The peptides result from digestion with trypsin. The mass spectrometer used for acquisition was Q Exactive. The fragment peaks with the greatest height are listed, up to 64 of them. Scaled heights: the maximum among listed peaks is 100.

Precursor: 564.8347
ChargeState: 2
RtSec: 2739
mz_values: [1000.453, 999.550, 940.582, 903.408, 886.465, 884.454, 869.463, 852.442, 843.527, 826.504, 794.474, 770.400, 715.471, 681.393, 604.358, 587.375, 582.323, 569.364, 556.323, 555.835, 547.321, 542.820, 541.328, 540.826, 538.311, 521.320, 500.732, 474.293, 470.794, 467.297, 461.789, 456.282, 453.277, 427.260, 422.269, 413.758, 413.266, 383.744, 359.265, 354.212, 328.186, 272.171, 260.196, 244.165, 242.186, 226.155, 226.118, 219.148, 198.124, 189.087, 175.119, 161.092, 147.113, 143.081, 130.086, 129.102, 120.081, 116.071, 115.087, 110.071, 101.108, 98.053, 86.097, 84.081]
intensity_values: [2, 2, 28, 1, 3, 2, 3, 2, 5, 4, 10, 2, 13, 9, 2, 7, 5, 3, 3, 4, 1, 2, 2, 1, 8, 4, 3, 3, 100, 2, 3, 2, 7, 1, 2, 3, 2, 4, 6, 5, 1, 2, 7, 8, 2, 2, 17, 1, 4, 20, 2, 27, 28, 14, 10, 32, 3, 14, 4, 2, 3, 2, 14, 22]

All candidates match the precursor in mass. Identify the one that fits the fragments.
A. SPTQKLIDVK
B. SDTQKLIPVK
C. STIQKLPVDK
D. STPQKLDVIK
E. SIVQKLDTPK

Option: D; peptide: STPQKLDVIK.

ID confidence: 0.99
Fragment annotation:
84.08 → Imm-K-NH3
86.10 → Imm-L/I
101.11 → Imm-K
129.10 → y1-H2O+
130.09 → y1-NH3+
147.11 → y1+
161.09 → a2+
189.09 → b2+
198.12 → int. PQ-CO
226.12 → int. PQ
242.19 → y2-H2O+
260.20 → y2+
328.19 → int. LDV
354.21 → int. PQK
359.27 → y3+
413.27 → y7-H2O++
413.76 → y7-NH3++
422.27 → y7++
456.28 → y4-H2O+
461.79 → y8-H2O++
467.30 → int. PQKL
470.79 → y8++
474.29 → y4+
521.32 → y9++
555.84 → parent-H2O++
556.32 → parent-NH3++
569.36 → y5-H2O+
582.32 → int. PQKLD
587.38 → y5+
681.39 → int. PQKLDV
715.47 → y6+
770.40 → b7+
826.50 → y7-NH3+
843.53 → y7+
852.44 → b8-NH3+
940.58 → y8+